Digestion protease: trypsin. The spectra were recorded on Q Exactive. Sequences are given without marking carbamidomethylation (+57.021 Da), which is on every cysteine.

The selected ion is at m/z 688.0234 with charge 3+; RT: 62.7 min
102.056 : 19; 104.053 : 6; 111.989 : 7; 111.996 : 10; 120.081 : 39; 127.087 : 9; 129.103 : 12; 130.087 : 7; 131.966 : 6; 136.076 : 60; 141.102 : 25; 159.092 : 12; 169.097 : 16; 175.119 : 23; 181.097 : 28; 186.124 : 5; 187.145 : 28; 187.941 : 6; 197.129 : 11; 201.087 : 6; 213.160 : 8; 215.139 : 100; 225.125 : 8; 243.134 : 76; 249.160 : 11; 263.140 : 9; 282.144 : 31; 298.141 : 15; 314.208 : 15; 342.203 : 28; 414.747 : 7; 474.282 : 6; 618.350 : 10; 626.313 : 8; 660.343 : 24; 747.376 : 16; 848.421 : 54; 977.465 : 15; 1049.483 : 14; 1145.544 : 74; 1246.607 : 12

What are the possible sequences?
ELVYIPTTPAETSGELWR - confident, 99%

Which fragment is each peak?
a1 at 102.056 | immonium Y at 136.076 | internal-PA-CO at 141.102 | immonium W at 159.092 | internal-PA at 169.097 | y1 at 175.119 | internal-AE at 201.087 | internal-LV at 213.160 | a2 at 215.139 | b2-H2O at 225.125 | b2 at 243.134 | internal-VY at 263.140 | internal-PAE at 298.141 | a3 at 314.208 | b3 at 342.203 | y3 at 474.282 | b5 at 618.350 | y5 at 660.343 | y6 at 747.376 | y7 at 848.421 | y8 at 977.465 | y10 at 1145.544 | y11 at 1246.607

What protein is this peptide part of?
Probable endolytic peptidoglycan transglycosylase RlpA (rlpA, S5ZQS7, Treponema pedis), residues 243 to 260.